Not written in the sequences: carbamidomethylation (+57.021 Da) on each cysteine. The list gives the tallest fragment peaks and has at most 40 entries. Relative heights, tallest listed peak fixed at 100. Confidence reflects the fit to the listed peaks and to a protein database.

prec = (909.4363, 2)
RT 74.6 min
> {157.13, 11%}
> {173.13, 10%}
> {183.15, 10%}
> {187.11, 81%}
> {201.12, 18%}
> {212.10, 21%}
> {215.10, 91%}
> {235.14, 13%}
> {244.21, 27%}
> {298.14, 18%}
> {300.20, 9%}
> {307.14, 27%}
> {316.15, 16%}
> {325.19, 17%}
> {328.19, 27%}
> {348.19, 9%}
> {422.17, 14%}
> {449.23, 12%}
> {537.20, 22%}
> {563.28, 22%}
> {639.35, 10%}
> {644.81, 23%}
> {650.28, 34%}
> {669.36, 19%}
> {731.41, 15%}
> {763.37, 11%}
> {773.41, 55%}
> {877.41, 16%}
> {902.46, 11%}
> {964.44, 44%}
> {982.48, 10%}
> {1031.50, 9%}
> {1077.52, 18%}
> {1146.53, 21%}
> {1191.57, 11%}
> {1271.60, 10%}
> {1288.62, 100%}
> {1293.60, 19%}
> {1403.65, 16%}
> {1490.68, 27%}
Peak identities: y2 (307.14), y3 (422.17), y4 (537.20), y5 (650.28), y6 (763.37), y7 (877.41), y8 (964.44), y9 (1077.52), y10 (1191.57), y11 (1288.62), y11++ (644.81), y12 (1403.65), y13 (1490.68), b2 (215.10), b3 (328.19), y11-NH3 (1271.60), a2 (187.11), internal LS-CO (173.13), internal LS (201.12), internal PN (212.10), internal LSD-H2O (298.14), internal LSD (316.15), internal PNL (325.19), internal PNLSNI (639.35)
Proposed peptide: DVLSDPNLSNILDDCK
Match confidence: near certain, 99%
Close rivals: none
Modified residues: only the fixed ones
Elemental formula: C75H124N20O30S
Precursor error: +3.7 ppm
Explained intensity: 71%
Source protein: Pelota protein, putative (EHI_019600, C4MA46)
Species: Entamoeba histolytica
Neutral mass: 1816.858 Da
Order taken from the database: D1-V2, C15-K16
Apparently also in the isolation window: ALQENLIGGYGTDVFDEEPINTSNK [z=3] - y3 (348.19), y4 (449.23), y5 (563.28), b6 (669.36), y7 (773.41), y8 (902.46), y9 (1031.50), y10 (1146.53), y11 (1293.60)

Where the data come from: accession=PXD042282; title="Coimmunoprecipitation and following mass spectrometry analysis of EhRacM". The sample comes from Entamoeba histolytica HM-1:IMSS. Sample conditions: strain: HM-1:IMSS; material: trophozoites; genotype: empty vector (pEhEx-HA mock); treatment: DSP crosslinking; medium: BIS medium; extract: anti-HA co-immunoprecipitation eluate. Enzyme used for proteolysis: trypsin. MS instrument: Orbitrap Fusion Lumos.